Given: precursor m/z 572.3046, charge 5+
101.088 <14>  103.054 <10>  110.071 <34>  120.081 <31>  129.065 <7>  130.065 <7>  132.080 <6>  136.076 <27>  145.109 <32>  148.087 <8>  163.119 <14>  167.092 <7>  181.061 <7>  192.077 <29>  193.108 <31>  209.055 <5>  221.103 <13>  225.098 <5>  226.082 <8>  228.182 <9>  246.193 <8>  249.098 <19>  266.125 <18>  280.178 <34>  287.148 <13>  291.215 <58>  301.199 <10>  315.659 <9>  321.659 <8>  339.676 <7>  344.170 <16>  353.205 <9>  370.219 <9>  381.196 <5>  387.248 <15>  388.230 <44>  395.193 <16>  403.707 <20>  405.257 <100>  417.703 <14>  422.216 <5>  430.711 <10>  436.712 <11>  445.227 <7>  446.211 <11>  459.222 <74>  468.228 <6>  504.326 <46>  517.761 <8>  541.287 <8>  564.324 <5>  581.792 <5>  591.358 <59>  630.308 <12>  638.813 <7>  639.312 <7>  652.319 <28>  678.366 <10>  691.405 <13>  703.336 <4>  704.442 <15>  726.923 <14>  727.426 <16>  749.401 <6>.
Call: [iTRAQ4plex]-AH[Carbamidomethyl]YGGFTVQNEANK[iTRAQ4plex]YQISVNK[iTRAQ4plex]
Probability correct: 0.50
Could also be: anything else, probability 0.50
Explained peaks: [(110.071, "Imm-H"), (120.081, "Imm-F"), (136.076, "Imm-Y"), (145.109, "intact tag"), (287.148, "b3²⁺"), (291.215, "y1"), (315.659, "b4²⁺"), (344.170, "b5²⁺"), (387.248, "y2-H2O"), (388.230, "y2-NH3"), (405.257, "y2"), (417.703, "b6²⁺"), (459.222, "b7-H2O²⁺"), (468.228, "b7²⁺"), (504.326, "y3"), (517.761, "b8²⁺"), (564.324, "int(K[iTRAQ4plex]YQ)"), (581.792, "b9²⁺"), (591.358, "y4"), (630.308, "b4"), (638.813, "b10²⁺"), (639.312, "b10²⁺ 13C"), (678.366, "int(NK[iTRAQ4plex]YQ)"), (691.405, "y9²⁺"), (703.336, "b11²⁺"), (704.442, "y5"), (726.923, "y10²⁺"), (727.426, "y10²⁺ 13C")]

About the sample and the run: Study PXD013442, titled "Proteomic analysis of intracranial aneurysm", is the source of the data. The biological source of the sample is Homo sapiens. Sample details: material: brain vessel tissue; groups in itraq mix: control and three intracranial aneurysm subgroups (pooled). The digestion used trypsin. For these measurements the instrument was LTQ Orbitrap and fragmentation was done by HCD.